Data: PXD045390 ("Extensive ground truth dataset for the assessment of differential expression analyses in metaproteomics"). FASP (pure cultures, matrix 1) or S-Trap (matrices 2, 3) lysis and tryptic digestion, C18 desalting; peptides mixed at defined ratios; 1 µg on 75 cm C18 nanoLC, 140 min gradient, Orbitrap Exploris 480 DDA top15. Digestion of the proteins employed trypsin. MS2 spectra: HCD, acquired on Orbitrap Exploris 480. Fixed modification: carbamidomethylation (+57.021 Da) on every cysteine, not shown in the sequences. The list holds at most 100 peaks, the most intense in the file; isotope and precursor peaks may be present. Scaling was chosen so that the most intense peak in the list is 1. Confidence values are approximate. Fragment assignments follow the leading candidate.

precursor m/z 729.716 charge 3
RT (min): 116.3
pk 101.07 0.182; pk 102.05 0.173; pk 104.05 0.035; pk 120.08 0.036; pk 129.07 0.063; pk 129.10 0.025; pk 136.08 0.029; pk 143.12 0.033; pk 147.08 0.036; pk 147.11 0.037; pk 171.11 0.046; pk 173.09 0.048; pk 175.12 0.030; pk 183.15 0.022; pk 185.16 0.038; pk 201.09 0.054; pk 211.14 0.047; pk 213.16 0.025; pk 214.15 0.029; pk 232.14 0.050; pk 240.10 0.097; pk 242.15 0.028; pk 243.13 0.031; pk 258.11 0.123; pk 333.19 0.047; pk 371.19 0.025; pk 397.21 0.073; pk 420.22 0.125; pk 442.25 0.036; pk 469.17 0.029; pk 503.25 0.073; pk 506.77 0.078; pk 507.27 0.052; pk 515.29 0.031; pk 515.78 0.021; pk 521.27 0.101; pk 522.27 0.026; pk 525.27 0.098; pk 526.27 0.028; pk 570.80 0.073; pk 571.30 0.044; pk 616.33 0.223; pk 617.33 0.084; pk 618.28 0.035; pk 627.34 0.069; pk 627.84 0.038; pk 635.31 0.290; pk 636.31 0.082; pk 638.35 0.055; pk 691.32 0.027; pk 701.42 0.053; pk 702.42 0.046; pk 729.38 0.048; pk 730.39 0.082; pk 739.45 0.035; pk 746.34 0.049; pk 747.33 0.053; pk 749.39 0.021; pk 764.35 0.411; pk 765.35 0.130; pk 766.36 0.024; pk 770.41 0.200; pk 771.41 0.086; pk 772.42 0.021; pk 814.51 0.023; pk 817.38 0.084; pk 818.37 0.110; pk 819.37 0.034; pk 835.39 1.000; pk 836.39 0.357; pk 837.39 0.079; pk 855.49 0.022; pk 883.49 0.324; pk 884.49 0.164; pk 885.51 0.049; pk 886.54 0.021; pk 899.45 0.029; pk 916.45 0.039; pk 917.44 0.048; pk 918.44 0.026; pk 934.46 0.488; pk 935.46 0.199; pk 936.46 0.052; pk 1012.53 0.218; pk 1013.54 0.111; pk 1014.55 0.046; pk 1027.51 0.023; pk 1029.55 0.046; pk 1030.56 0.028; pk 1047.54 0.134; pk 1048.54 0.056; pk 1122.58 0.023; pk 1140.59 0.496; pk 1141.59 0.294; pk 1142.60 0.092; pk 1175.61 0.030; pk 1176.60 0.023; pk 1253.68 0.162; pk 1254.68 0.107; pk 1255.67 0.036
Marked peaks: y1 +R at 175.12 | y2 +G at 232.14 | y3 +T at 333.19 | y4 +S at 420.22 | y5 +T at 521.27 | y6 +N at 635.31 | y7 +E at 764.35 | y8 +A at 835.39 | y9 +V at 934.46 | y10 +L at 1047.54 | y11 +Q at 1175.61 | b2 +IP at 211.14 | b5 +IYE at 616.33 | b7 +PG at 770.41 | b8 +L at 883.49 | b9 +E at 1012.53 | b10 +Q at 1140.59 | b11 +L at 1253.68 | y6-NH3 at 618.28 | y7-H2O at 746.34 | y7-NH3 at 747.33 | y8-H2O at 817.38 | y8-NH3 at 818.37 | y9-H2O at 916.45 | y9-NH3 at 917.44 | b10-H2O at 1122.58 | a2 at 183.15 | a8 at 855.49 | internal GL-CO at 143.12 | internal GL at 171.11 | internal AE-CO at 173.09 | internal LV-CO at 185.16 | internal AE at 201.09 | internal LV at 213.16 | internal QL-CO at 214.15 | internal EQ-H2O at 240.10 | internal QL at 242.15 | internal LE at 243.13 | internal EQ at 258.11 | internal LEQ at 371.19 | internal EPGL at 397.21 | internal PIYE at 503.25 | internal PGLEQ at 525.27 | internal PGLEQL at 638.35 | Q immonium at 101.07 | E immonium at 102.05 | Y immonium at 136.08 | y5 iso1 at 522.27 | internal PGLEQ iso1 at 526.27 | b5 iso1 at 617.33 | y6 iso1 at 636.31 | y7 iso1 at 765.35 | y7 iso2 at 766.36 | b7 iso1 at 771.41 | b7 iso2 at 772.42 | y8-NH3 iso1 at 819.37 | y8 iso1 at 836.39 | y8 iso2 at 837.39 | b8 iso1 at 884.49 | y9-NH3 iso1 at 918.44 | y9 iso1 at 935.46 | y9 iso2 at 936.46 | b9 iso1 at 1013.54 | b9 iso2 at 1014.55 | y10 iso1 at 1048.54 | b10 iso1 at 1141.59 | b10 iso2 at 1142.60 | b11 iso1 at 1254.68 | b11 iso2 at 1255.67
Best candidate: IPIYEPGLEQLVAENTSTGR
How sure: 0.98
Chemical formula: C96H155N25O33
Calculated monoisotopic mass: 2186.1219 Da
Bond coverage: 15 of 19
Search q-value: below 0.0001
Neutral mass: 2186.126 Da